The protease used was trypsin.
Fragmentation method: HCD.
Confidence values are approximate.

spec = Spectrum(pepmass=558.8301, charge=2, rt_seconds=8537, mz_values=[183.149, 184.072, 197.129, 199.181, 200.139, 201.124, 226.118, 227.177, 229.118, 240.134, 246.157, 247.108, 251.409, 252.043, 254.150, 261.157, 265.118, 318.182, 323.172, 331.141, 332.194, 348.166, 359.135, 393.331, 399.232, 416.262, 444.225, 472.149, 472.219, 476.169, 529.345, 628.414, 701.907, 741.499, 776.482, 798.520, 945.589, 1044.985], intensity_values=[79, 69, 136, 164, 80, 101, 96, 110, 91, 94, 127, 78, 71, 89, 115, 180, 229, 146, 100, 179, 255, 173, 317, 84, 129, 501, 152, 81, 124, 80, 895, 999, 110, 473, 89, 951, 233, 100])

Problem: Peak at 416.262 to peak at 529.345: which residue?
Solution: The spacing of 113.083 matches leucine or isoleucine (L/I), whose residue mass is 113.084.

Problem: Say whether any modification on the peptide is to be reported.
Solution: No modification to report.

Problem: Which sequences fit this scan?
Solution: {"GNFGLVLGIAR": 0.99}

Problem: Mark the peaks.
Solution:
246.157 → y2+
416.262 → y4+
529.345 → y5+
628.414 → y6+
741.499 → y7+
798.520 → y8+
945.589 → y9+
399.232 → y4-NH3+
359.135 → b4-NH3+
472.219 → b5-NH3+
318.182 → internal-FGL

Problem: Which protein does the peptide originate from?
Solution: Hydrolase, haloacid dehalogenase-like family (CT1315, Q8KCU5), residues 208 to 218.

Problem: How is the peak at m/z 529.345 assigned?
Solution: The ion y5+ accounts for m/z 529.345: the last 5 residues (LGIAR), charge 1+.

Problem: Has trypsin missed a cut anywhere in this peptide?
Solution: The peptide contains none.